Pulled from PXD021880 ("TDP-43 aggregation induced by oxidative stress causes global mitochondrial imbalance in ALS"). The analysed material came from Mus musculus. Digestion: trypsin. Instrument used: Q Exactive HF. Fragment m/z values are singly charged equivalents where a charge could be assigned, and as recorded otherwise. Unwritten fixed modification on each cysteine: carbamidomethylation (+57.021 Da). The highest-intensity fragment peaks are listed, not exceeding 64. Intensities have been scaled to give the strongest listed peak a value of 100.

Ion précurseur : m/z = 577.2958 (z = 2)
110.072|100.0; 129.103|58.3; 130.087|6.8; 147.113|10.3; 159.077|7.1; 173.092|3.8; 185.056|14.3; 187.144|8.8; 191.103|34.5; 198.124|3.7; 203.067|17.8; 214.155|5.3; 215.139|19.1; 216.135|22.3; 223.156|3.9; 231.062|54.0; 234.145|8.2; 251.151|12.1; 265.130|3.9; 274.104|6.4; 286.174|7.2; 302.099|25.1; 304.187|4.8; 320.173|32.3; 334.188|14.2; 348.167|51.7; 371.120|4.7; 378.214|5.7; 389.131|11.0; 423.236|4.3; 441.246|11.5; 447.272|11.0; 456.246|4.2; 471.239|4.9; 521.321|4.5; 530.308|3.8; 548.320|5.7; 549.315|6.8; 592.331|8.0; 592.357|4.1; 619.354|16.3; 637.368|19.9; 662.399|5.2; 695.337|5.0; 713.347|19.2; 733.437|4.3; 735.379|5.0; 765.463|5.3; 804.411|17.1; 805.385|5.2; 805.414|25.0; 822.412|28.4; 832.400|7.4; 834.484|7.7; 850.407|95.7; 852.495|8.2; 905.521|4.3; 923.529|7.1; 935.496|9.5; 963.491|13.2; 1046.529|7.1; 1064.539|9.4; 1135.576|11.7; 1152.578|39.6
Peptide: DDASKPVHLTA
Posterior probability: 99%
Mods: none; Calculated mass: 1152.5775 Da; Mass error: -0.4 ppm; Matched intensity: 65%; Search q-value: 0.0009; Precursor neutral mass: 1152.577 Da
Peaks accounted for:
110.072|100.0 = immonium H; 129.103|58.3 = ?; 130.087|6.8 = ?; 147.113|10.3 = ?; 159.077|7.1 = internal AS; 173.092|3.8 = y2-H2O+; 185.056|14.3 = ?; 187.144|8.8 = internal LT-CO; 191.103|34.5 = y2+; 198.124|3.7 = internal SK-H2O; 203.067|17.8 = a2+; 214.155|5.3 = ?; 215.139|19.1 = internal LT; 216.135|22.3 = internal SK; 223.156|3.9 = internal HL-CO; 231.062|54.0 = b2+; 234.145|8.2 = ?; 251.151|12.1 = internal HL; 265.130|3.9 = ?; 274.104|6.4 = a3+; 286.174|7.2 = y3-H2O+; 302.099|25.1 = b3+; 304.187|4.8 = y3+; 320.173|32.3 = ?; 334.188|14.2 = internal PVH; 348.167|51.7 = ?; 371.120|4.7 = b4-H2O+; 378.214|5.7 = ?; 389.131|11.0 = b4+; 423.236|4.3 = y4-H2O+; 441.246|11.5 = y4+; 447.272|11.0 = internal PVHL; 456.246|4.2 = ?; 471.239|4.9 = ?; 521.321|4.5 = ?; 530.308|3.8 = ?; 548.320|5.7 = internal PVHLT; 549.315|6.8 = ?; 592.331|8.0 = ?; 592.357|4.1 = ?; 619.354|16.3 = y6-H2O+; 637.368|19.9 = y6+; 662.399|5.2 = ?; 695.337|5.0 = b7-H2O+; 713.347|19.2 = b7+; 733.437|4.3 = ?; 735.379|5.0 = ?; 765.463|5.3 = y7+; 804.411|17.1 = ?; 805.385|5.2 = ?; 805.414|25.0 = ?; 822.412|28.4 = a8+; 832.400|7.4 = b8-H2O+; 834.484|7.7 = y8-H2O+; 850.407|95.7 = b8+; 852.495|8.2 = y8+; 905.521|4.3 = y9-H2O+; 923.529|7.1 = y9+; 935.496|9.5 = a9+; 963.491|13.2 = b9+; 1046.529|7.1 = b10-H2O+; 1064.539|9.4 = b10+; 1135.576|11.7 = ?; 1152.578|39.6 = ?